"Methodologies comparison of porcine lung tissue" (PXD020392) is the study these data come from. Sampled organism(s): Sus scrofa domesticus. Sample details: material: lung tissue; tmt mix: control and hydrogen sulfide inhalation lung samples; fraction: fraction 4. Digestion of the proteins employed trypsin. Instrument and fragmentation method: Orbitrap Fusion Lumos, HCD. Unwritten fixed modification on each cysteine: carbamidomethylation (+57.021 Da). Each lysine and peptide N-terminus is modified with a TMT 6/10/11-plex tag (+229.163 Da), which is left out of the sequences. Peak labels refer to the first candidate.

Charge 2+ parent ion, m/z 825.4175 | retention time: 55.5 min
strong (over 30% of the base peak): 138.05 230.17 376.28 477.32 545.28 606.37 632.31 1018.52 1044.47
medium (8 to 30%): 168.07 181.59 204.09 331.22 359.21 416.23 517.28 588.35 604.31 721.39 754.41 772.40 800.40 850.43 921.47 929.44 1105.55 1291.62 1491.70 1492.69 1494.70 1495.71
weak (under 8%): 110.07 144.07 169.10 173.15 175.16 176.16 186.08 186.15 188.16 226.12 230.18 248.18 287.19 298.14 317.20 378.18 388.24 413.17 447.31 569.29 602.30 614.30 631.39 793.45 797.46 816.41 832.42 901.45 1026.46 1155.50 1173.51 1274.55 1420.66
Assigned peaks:
  376.28 y1 +K
  477.32 y2 +T
  606.37 y3 +E
  721.39 y4 +N(+0.98)
  850.43 y5 +E
  921.47 y6 +A
  1018.52 y7 +P
  1105.55 y8 +S
  1291.62 y10 +GE
  359.21 b1 +E
  416.23 b2 +G
  545.28 b3 +E
  632.31 b4 +S
  800.40 b6 +PA
  929.44 b7 +E
  1044.47 b8 +N(+0.98)
  1173.51 b9 +E
  1274.55 b10 +T
  588.35 y3-H2O
  832.42 y5-H2O
  614.30 b4-H2O
  1026.46 b8-H2O
  1155.50 b9-H2O
  331.22 a1
  388.24 a2
  517.28 a3
  604.31 a4
  772.40 a6
  901.45 a7
  816.41 prec-H2O^2
  169.10 internal PA
  298.14 internal PAE
  413.17 internal PAEN(+0.98)
  230.17 tag ion
Candidate: EGESPAEN(+0.98)ETK (confident)
Chemical formula: C63[13C]8H114N14[15N]2O28; Calculated monoisotopic mass: 1648.8198 Da; Precursor neutral mass: 1648.820 Da; Order not shown by the fragments: none